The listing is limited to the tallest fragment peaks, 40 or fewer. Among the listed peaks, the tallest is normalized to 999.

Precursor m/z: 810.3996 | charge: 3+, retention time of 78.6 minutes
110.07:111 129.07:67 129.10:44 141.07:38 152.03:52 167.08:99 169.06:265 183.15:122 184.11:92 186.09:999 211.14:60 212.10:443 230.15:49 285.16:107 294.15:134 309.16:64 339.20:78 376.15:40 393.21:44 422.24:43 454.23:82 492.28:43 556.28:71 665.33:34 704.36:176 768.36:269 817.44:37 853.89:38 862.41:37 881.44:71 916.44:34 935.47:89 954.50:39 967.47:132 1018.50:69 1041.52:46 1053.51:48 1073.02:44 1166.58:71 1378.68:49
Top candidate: GQVPNPIQDFSEVHLPDYVM[Oxidation]K, secure, 99%
Elemental formula: C109H165N27O34S
Theoretical neutral mass: 2428.1733 Da
Precursor mass error: +1.5 ppm
Intensity explained: 88%
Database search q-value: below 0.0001
Protein match: ATP-dependent RNA helicase p62 (Rm62, P19109)
Taxon: Drosophila melanogaster
Measured neutral mass: 2428.177 Da
Peak labels:
110.07 111 immonium H
129.07 67 n/a
129.10 44 y1-H2O
141.07 38 n/a
152.03 52 n/a
167.08 99 n/a
169.06 265 b2-NH3
183.15 122 internal-PI-CO
184.11 92 internal-PN-CO
186.09 999 b2
211.14 60 internal-PI
212.10 443 internal-PN
230.15 49 y2-CH4SO
285.16 107 b3
294.15 134 y2
309.16 64 internal-PNP
339.20 78 internal-PIQ
376.15 40 internal-PDY
393.21 44 y3
422.24 43 internal-PNPI
454.23 82 internal-PIQD
492.28 43 y4-CH4SO
556.28 71 y4
665.33 34 internal-PNPIQD
704.36 176 y6-CH4SO
768.36 269 y6
817.44 37 n/a
853.89 38 y14-NH3^2
862.41 37 y14^2
881.44 71 y7
916.44 34 n/a
935.47 89 y16-CH4SO^2
954.50 39 y8-CH4SO
967.47 132 y16^2
1018.50 69 y8
1041.52 46 n/a
1053.51 48 n/a
1073.02 44 y18^2
1166.58 71 n/a
1378.68 49 n/a

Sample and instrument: The sample originates from Drosophila melanogaster. The enzyme used for digestion was trypsin. The mass spectrometer used was Q Exactive, with HCD as the fragmentation method.